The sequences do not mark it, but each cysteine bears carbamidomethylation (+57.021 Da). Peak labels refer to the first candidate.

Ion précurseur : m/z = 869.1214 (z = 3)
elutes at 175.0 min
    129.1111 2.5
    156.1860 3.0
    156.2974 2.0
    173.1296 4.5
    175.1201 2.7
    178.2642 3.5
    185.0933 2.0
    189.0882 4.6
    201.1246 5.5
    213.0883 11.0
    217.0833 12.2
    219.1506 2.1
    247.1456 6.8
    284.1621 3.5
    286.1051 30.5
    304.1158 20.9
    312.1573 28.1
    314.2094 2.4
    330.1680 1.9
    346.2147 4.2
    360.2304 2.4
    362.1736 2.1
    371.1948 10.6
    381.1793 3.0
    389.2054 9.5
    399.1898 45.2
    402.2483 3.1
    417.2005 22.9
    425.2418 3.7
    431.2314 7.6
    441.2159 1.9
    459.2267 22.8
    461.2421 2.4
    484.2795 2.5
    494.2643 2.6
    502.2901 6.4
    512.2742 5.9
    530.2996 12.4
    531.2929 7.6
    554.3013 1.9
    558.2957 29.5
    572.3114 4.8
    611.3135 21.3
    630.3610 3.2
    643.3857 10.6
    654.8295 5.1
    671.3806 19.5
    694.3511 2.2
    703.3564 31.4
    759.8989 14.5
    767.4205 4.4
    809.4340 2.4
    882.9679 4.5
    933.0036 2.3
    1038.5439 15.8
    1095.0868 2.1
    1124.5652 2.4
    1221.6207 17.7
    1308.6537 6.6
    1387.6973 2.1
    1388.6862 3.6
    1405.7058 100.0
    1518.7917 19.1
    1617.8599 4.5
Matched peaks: 175.1201 is y1 +R, 402.2483 is y3 +LN, 531.2929 is y4 +E, 630.3610 is y5 +V, 767.4205 is y6 +H, 1124.5652 is y10, 1221.6207 is y11 +P, 611.3135 is y11 2+, 1308.6537 is y12 +S, 654.8295 is y12 2+, 1405.7058 is y13 +P, 703.3564 is y13 2+, 1518.7917 is y14 +L, 759.8989 is y14 2+, 1617.8599 is y15 +V, 809.4340 is y15 2+, 882.9679 is y16 2+ +F, 1038.5439 is y19 2+ +PDV, 1095.0868 is y20 2+ +I, 217.0833 is b2 +SE, 304.1158 is b3 +S, 417.2005 is b4 +I, 1387.6973 is y13-H2O, 1388.6862 is y13-NH3, 694.3511 is y13-H2O 2+, 286.1051 is b3-H2O, 399.1898 is b4-H2O, 512.2742 is b5-H2O, 189.0882 is a2, 389.2054 is a4, 173.1296 is internal SI-CO, 185.0933 is internal PS, 201.1246 is internal SI, 213.0883 is internal PD, 219.1506 is internal VF-CO, 247.1456 is internal VF, 312.1573 is internal PDV, 314.2094 is internal SII, 330.1680 is internal ESI, 346.2147 is internal VFV, 360.2304 is internal FVL, 362.1736 is internal DVF, 425.2418 is internal IPDV, 459.2267 is internal PDVF, 461.2421 is internal DVFV, 558.2957 is internal PDVFV, 671.3806 is internal PDVFVL
Proposed peptide: SESIIPDVFVLPSPGGGWHVELNR
ID confidence: secure
Alternative assignments: n/a
Mods: none
Calculated mass: 2604.3336 Da
Intensity explained: 88%
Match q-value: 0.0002
Neutral mass: 2604.342 Da
Order not fixed by the main ion series: S1-E2, P6-V8, G15-W18, L22-N23

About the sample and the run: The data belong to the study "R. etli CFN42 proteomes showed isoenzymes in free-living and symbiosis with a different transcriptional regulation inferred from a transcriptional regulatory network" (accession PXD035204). The sample derives from Rhizobium etli CFN 42. Sample details: strain: CFN42; material: bacteroids from root nodules; setting: symbiosis with Phaseolus vulgaris; time: 18 days post-inoculation. The protease here was trypsin. For these measurements the instrument was LTQ and fragmentation was done by HCD.